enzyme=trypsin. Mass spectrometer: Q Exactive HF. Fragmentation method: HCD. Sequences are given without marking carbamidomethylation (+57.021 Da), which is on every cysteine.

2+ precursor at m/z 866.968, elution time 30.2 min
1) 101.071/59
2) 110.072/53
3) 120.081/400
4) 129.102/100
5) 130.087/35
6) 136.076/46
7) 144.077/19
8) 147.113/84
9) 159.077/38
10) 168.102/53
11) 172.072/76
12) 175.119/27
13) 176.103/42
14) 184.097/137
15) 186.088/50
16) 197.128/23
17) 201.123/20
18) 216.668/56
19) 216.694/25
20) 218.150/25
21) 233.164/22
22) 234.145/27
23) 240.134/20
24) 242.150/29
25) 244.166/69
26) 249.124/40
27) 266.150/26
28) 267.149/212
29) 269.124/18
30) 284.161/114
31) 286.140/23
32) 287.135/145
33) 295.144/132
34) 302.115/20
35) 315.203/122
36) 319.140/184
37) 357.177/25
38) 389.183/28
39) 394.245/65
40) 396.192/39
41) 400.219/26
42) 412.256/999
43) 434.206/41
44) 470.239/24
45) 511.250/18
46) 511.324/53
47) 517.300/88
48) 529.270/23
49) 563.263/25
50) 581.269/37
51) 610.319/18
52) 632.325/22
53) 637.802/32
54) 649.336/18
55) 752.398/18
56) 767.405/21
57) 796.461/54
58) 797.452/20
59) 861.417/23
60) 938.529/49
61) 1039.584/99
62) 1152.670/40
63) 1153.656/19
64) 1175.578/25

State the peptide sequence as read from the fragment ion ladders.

The precursor ion (m/z 866.968, charge 2+) has a neutral mass of 1731.921 Da.

y series | from C-terminus | start H2O + H+ (19.018):
y1 147.113: +128.095 = K
y2 218.150: +71.037 = A
y3 315.203: +97.053 = P
y4 412.256: +97.053 = P
y5 511.324: +99.068 = V
y7 796.461: +285.137 = maybe E + R, or V + W; order not shown
y9 938.529: +142.068 = a mass that would fit A + A
y10 1039.584: +101.055 = T
y11 1152.670: +113.086 = L/I
The whole peptide (MH+) lies 580.26 above the last y ion, matching a stretch that the mass alone does not identify

b series read N-terminus first; origin at a proton (1.007):
b2 295.144: +294.137 = a mass that would fit F + F
b3 396.192: +101.048 = T
b5 581.269: +185.077 = maybe A + N, or G + Q; order not shown

Partial sequence: [gap 294.137]T[gap 185.077]LT[gap 142.068][gap 285.137]VPPAK. Each L may be isoleucine.

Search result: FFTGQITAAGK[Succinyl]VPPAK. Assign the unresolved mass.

294.137 Da is FF, whose residues add up to 294.137.
185.077 Da is GQ, whose residues add up to 185.080.
142.068 Da is AA, whose residues add up to 142.074.
285.137 Da is GK[Succinyl], whose residues add up to 285.132.
The peptide's calculated mass is 1731.920 Da.

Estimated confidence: 99%
Ion assignments: imm Q 101.071, imm F 120.081, y1-H2O 129.102, y1-NH3 130.087, y1 147.113, internal TG 159.077, internal GQ 186.088, internal VP 197.128, y2-NH3 201.123, y2 218.150, internal QI 242.150, internal FT 249.124, internal PPA 266.150, a2 267.149, internal TGQ-H2O 269.124, internal GK[Succinyl] 286.140, internal TGQ 287.135, b2 295.144, y3 315.203, internal AGK[Succinyl] 357.177, y4-H2O 394.245, b3 396.192, internal TGQI 400.219, y4 412.256, internal FTGQ 434.206, y5 511.324, b5-H2O 563.263, b5 581.269, y7 796.461, y9 938.529, y10 1039.584, y11 1152.670